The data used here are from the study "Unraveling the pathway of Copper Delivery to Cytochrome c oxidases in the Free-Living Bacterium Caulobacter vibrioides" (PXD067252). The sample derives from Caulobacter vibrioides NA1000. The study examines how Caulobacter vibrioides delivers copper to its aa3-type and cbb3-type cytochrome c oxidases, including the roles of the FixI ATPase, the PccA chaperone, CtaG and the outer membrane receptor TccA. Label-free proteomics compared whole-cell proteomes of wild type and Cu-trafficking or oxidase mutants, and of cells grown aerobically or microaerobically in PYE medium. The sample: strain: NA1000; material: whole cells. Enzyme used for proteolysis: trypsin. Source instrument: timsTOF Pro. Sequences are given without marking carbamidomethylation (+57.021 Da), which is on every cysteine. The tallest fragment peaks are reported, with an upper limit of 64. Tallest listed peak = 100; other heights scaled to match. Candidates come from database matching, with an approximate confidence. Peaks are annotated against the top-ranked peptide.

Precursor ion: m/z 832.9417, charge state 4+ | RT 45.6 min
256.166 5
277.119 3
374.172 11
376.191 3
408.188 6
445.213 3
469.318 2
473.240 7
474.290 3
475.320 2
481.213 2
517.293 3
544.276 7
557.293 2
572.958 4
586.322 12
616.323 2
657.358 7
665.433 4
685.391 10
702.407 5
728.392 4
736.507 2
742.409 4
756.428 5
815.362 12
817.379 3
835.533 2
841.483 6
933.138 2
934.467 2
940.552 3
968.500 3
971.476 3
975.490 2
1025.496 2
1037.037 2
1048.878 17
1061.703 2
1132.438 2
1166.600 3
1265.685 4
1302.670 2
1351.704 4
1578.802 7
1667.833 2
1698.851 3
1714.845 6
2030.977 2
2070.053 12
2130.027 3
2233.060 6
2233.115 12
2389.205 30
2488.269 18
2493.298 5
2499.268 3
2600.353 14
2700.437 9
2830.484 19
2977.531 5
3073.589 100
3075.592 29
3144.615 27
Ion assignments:
474.290 → y4
702.407 → y6 +DI
968.500 → y8 +EH
1265.685 → y11 +PSL
1578.802 → y14 +PES
2070.053 → y18
2233.115 → y19 +Y
1166.600 → y20^2+ +V
2389.205 → y21 +G
2488.269 → y22 +V
2700.437 → y24 +VL
3073.589 → y27 +PFE
3144.615 → y28 +A
1048.878 → y28^3+
256.166 → b3 +AIA
728.392 → b7
841.483 → b8 +L
940.552 → b9 +V
1698.851 → y15-17
277.119 → internal FE
374.172 → internal PFE
473.240 → internal PFEV
586.322 → internal PFEVL
685.391 → internal PFEVLV
Peptide: AIAPFEVLVGVYPEKHPESPSLEHDIDVLK
Probability: 90%
Competing matches: none close
PTMs: none
Elemental formula: C154H238N36O46
Share of listed intensity explained: 62%
Protein match: Methylenetetrahydrofolate reductase (CCNA_02224, A0A0H3C9A8)
Location: 151-180
Organism: Caulobacter vibrioides
Neutral mass: 3327.738 Da
Order not shown by the fragments: A1-I2, P4-E6, P13-H16, P17-S19, P20-L22, E23-H24, D25-I26, D27-K30